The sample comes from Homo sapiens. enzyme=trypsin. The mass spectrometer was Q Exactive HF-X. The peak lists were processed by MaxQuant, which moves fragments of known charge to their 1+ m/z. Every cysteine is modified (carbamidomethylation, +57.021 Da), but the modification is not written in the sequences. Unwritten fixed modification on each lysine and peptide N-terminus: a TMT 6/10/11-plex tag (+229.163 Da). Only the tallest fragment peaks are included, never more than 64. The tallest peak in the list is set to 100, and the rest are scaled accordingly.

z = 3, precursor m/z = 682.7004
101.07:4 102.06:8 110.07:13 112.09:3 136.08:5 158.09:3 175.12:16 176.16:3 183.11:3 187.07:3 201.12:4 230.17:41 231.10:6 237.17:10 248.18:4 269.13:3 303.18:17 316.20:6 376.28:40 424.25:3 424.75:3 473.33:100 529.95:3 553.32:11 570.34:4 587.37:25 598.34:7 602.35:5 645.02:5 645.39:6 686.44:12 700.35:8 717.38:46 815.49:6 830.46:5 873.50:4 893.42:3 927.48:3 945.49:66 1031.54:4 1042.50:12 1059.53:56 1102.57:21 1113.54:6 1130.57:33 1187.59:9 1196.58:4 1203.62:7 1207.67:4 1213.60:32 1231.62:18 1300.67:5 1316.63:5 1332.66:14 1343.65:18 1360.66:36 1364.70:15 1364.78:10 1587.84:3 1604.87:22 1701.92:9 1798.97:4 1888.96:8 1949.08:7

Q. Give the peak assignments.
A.
102.06 → immonium E
112.09 → immonium R-NH3
230.17 → intact tag
231.10 → TE internal
237.17 → y2^2+
376.28 → y1
473.33 → y2
570.34 → y3-NH3
587.37 → y3
602.35 → b3
686.44 → y4
700.35 → b4-NH3
717.38 → b4
815.49 → y5
830.46 → b5
927.48 → b6-H2O
945.49 → b6
1031.54 → a7
1042.50 → b7-NH3
1059.53 → b7
1102.57 → a8
1113.54 → b8-NH3
1130.57 → b8
1203.62 → a9
1213.60 → b9-H2O
1231.62 → b9
1332.66 → a10
1360.66 → b10

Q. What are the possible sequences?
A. RSEDLDNATEVNPK
ID confidence: 99%

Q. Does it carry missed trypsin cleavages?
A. Missed cleavage count: 1; located after R1.

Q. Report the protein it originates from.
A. Sciellin (SCEL, O95171), residues 346 to 359.

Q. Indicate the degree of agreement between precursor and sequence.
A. theoretical_mz=682.7004; error=-0.1 ppm.